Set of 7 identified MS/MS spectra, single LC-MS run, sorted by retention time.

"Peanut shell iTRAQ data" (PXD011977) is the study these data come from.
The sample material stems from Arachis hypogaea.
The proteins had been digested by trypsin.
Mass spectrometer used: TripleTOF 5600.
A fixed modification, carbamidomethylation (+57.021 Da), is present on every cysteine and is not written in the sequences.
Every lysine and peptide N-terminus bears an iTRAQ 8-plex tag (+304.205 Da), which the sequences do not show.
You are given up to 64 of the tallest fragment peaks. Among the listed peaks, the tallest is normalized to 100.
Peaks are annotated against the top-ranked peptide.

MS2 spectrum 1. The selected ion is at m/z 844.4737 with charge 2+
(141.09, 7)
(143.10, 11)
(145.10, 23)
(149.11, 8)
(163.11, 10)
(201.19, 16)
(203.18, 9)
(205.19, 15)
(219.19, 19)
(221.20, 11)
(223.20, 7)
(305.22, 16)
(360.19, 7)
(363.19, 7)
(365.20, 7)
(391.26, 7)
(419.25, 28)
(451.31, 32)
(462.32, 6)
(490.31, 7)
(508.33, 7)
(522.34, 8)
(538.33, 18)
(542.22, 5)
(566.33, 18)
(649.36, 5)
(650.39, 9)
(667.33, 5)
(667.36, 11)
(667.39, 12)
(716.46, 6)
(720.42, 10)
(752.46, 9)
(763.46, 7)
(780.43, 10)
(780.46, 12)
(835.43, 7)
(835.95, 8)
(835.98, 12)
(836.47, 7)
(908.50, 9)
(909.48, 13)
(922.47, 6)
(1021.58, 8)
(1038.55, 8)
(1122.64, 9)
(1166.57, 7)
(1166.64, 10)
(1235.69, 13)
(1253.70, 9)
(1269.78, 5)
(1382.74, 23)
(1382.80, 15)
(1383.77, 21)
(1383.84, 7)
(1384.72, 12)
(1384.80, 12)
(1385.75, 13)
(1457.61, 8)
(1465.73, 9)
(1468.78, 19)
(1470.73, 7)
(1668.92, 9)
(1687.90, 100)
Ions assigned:
mz,ion
451.31,y1 +K
908.50,y5
1021.58,y6 +L
1122.64,y7 +T
419.25,b1 +N
566.33,b2 +F
667.36,b3 +T
780.46,b4 +L
909.48,b5 +E
1038.55,b6 +E
649.36,b3-H2O
391.26,a1
538.33,a2
752.46,a4
835.95,prec-NH3²⁺
Proposed peptide: NFTLEEQAK
How sure: 99%
Modifications: only the fixed ones
Matched intensity: 25%
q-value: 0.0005

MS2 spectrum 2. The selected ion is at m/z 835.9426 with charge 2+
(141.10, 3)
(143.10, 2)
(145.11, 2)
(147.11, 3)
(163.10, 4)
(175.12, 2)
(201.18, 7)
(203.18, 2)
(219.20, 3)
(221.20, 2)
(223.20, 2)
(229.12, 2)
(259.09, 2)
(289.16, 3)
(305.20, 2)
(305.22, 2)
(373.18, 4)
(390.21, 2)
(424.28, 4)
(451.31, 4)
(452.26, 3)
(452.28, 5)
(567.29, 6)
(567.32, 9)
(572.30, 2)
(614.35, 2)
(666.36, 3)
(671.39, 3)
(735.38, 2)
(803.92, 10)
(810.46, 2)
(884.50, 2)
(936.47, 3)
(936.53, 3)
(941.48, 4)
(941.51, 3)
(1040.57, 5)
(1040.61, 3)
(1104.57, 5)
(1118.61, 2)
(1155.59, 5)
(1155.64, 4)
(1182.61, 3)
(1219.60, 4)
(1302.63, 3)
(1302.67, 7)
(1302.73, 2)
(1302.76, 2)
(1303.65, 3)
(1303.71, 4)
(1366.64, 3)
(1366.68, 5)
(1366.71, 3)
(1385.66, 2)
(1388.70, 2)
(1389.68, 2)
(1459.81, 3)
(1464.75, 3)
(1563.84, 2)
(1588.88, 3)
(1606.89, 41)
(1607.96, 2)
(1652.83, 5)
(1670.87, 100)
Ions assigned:
mz,ion
175.12,y1 +R
289.16,y3 +GG
390.21,y4 +T
735.38,y7 +VM[+15.9949]V
1104.57,y11
1219.60,y12 +D
452.28,b1 +F
567.32,b2 +D
936.53,b6
1182.61,b8 +VM[+15.9949]
373.18,y4-NH3
941.51,y10-CH4SO
1118.61,b8-CH4SO
1670.87,prec
Proposed peptide: FDVGNVVM[+15.9949]VTGGR
How sure: 90%
Modifications: oxidation on M8
Matched intensity: 42%
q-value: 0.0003

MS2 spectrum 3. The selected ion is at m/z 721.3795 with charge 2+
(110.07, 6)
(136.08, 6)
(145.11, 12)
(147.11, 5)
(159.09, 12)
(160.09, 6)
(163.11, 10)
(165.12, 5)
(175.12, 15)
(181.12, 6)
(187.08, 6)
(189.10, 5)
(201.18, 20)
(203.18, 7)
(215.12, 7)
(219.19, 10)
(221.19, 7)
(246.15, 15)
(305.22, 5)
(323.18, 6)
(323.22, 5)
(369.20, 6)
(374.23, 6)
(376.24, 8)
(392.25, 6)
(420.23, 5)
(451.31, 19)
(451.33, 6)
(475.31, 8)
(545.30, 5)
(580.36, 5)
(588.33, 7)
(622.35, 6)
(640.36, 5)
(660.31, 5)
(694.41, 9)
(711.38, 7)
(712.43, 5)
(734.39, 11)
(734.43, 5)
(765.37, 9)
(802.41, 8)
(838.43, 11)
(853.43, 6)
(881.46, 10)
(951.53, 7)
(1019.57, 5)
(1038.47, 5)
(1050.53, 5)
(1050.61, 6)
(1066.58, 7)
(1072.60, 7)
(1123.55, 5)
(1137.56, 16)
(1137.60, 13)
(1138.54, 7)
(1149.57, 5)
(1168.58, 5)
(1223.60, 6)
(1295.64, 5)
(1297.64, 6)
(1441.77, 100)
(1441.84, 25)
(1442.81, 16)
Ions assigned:
mz,ion
175.12,y1 +R
246.15,y2 +A
545.30,y5 +GLE
802.41,y7 +AW
1050.53,y9 +TF
640.36,b3 +STF
622.35,b3-H2O
1441.77,prec
159.09,immonium W
Proposed peptide: STFAWGLEAR
How sure: 90%
Modifications: only the fixed ones
Matched intensity: 28%
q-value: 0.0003

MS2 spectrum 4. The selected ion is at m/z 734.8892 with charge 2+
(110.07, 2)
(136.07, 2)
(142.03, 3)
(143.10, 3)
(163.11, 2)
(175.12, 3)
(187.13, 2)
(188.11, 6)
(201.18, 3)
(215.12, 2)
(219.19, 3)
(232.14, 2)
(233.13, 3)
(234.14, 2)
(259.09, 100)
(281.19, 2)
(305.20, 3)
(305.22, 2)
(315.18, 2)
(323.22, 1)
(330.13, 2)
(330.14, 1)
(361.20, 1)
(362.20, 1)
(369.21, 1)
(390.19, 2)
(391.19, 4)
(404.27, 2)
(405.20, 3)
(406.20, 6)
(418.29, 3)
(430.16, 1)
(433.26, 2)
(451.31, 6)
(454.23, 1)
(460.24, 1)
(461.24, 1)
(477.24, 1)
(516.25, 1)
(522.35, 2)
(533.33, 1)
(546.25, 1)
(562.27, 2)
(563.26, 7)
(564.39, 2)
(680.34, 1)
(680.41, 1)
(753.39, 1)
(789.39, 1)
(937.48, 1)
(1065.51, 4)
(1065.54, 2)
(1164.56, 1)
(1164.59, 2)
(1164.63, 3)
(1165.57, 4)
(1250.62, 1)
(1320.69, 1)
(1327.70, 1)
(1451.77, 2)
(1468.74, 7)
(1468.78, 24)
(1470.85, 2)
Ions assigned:
mz,ion
175.12,y1 +R
232.14,y2 +G
460.24,y4 +VE
1065.51,y9
533.33,b2 +VE
680.41,b3 +F
215.12,y2-NH3
Proposed peptide: VEFVTEVEGR
How sure: 90%
Modifications: only the fixed ones
Matched intensity: 6%
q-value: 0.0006

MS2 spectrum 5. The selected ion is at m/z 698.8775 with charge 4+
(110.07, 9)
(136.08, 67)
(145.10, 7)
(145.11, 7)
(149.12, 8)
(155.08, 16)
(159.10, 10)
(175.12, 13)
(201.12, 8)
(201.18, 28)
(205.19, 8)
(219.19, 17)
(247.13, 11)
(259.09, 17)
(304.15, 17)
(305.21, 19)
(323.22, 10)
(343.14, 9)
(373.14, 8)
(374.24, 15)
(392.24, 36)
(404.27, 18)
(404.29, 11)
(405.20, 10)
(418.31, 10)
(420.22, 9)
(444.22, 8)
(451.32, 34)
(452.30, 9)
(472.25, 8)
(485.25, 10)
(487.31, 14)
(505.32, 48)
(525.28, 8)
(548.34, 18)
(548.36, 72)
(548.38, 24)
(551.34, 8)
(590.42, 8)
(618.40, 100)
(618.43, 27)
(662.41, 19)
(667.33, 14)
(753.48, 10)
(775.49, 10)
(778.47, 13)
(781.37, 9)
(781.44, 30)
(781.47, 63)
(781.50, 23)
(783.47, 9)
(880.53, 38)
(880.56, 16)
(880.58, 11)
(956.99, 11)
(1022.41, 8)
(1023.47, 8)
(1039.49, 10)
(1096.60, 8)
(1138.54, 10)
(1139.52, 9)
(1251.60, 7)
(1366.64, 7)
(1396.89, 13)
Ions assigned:
mz,ion
451.32,y1 +K
548.36,y2 +P
662.41,y3 +N
775.49,y4 +I
956.99,y15²⁺
392.24,b1 +S
505.32,b2 +I
618.40,b3 +L
781.47,b4 +Y
880.56,b5 +V
487.31,b2-H2O
590.42,a3
753.48,a4
343.14,int(PGMG)
136.08,immonium Y
Proposed peptide: SILYVPGMGPLNNEEVINPK
How sure: 90%
Modifications: only the fixed ones
Matched intensity: 45%
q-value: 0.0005

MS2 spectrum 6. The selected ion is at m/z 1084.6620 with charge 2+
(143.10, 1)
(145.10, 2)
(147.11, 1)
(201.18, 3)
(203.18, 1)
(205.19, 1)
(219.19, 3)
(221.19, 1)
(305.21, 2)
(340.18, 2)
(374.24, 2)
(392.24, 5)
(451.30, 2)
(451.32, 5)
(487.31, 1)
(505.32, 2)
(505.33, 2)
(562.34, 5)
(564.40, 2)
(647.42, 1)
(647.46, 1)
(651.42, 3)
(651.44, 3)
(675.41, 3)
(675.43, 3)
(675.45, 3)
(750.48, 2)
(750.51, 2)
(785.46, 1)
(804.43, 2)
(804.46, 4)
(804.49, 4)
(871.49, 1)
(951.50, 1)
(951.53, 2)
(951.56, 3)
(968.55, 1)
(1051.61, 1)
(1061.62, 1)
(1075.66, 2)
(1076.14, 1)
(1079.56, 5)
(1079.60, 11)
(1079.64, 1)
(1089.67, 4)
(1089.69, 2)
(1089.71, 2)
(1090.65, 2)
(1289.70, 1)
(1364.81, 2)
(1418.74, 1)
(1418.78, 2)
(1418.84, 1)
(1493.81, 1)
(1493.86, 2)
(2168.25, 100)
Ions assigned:
mz,ion
451.32,y1 +K
564.40,y2 +L
651.44,y3 +S
750.51,y4 +V
1089.69,y7 +PLE
1364.81,y9 +FQ
1493.86,y10 +E
392.24,b1 +S
505.33,b2 +L
562.34,b3 +G
675.43,b4 +I
804.49,b5 +E
951.56,b6 +F
1079.60,b7 +Q
1418.78,b10 +PLE
1051.61,a7
1075.66,prec-H2O²⁺
1076.14,prec-NH3²⁺
305.21,tag ion
Proposed peptide: SLGIEFQPLEVSLK
How sure: 99%
Modifications: only the fixed ones
Matched intensity: 26%
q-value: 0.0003

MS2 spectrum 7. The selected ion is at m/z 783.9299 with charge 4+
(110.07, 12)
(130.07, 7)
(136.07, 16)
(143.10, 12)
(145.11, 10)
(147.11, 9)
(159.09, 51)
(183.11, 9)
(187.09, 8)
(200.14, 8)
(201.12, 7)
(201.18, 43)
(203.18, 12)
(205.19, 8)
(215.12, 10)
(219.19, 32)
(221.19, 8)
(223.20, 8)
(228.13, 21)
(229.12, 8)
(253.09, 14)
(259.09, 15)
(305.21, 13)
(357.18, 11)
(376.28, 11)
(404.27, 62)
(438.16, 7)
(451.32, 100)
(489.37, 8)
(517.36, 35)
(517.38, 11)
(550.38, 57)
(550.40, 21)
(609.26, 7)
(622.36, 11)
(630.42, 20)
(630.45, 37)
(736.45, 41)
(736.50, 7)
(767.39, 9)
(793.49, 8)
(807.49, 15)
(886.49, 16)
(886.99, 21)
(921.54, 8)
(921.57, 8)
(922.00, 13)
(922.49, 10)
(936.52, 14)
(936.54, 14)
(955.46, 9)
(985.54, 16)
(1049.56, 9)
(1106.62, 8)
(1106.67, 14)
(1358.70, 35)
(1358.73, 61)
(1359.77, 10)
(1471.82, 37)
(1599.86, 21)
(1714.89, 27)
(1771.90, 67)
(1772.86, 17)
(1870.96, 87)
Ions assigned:
mz,ion
451.32,y1 +K
550.38,y2 +V
736.45,y3 +W
807.49,y4 +A
936.54,y5 +E
404.27,b1 +V
517.36,b2 +L
630.45,b3 +L
921.57,b5 +YQ
1106.67,b7 +GQ
622.36,b8²⁺ +H
1358.73,b9 +D
1471.82,b10 +I
1599.86,b11 +Q
1714.89,b12 +D
1771.90,b13 +G
1870.96,b14 +V
985.54,b15²⁺ +V
1049.56,b16²⁺ +Q
936.52,y14-H2O²⁺
376.28,a1
489.37,a2
228.13,int(VQ)
229.12,int(DI)
253.09,int(HD)
357.18,int(DIQ)
110.07,immonium H
136.07,immonium Y
159.09,immonium W
305.21,tag ion
Proposed peptide: VLLYQGQHDIQDGVVQVEAWVK
How sure: 99%
Modifications: only the fixed ones
Matched intensity: 67%
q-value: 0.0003